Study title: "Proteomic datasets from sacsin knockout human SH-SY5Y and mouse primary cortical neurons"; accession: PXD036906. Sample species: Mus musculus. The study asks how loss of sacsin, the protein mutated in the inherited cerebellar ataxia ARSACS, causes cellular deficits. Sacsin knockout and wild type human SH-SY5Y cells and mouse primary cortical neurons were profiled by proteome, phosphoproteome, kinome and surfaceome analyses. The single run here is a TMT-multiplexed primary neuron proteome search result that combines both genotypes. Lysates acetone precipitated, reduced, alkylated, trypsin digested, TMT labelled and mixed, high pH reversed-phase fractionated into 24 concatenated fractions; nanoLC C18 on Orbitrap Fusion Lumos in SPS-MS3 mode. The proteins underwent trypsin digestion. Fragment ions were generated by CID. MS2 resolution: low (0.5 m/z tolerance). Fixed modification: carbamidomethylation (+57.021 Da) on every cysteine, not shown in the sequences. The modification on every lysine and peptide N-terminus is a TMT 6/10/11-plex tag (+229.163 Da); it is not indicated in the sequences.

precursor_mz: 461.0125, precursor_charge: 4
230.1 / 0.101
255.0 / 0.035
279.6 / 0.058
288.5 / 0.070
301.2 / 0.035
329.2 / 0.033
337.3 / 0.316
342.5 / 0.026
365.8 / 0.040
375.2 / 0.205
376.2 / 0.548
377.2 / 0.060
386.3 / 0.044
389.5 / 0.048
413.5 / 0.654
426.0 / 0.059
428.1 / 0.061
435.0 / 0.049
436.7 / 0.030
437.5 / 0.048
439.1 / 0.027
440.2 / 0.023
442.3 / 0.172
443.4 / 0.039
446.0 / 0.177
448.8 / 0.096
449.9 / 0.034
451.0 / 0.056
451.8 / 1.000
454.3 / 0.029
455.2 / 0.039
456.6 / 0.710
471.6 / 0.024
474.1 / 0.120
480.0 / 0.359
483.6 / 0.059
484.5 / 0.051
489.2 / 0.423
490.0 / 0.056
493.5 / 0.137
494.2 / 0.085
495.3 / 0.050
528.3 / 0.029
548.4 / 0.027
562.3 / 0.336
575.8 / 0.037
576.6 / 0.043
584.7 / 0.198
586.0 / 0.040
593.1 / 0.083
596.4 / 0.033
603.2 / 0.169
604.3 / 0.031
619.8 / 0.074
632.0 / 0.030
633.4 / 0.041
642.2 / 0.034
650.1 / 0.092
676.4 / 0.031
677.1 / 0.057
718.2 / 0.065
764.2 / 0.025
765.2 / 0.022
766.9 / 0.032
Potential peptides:
  GRDDITVHDNIK (99%)
Molecular formula: C73[13C]8H135N21[15N]2O25; Precursor error: +0.0 ppm; Bond coverage: 6 of 11; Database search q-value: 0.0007; Protein's organism: Mus musculus; Residues whose order the peaks leave open: G1-D4, I5-V7
Peak assignments: 451.8 -> b10^3 | 456.6 -> prec-H2O^4 | 413.5 -> b9^3 | 376.2 -> y1 | 489.2 -> y2 | 562.3 -> b8^2 | 337.3 -> b4^2 | 375.2 -> b8^3 | 584.7 -> y8^2 | 603.2 -> y3 | 493.5 -> b7^2 | 718.2 -> y4 | 377.2 -> y1 isotope | 604.3 -> y3 isotope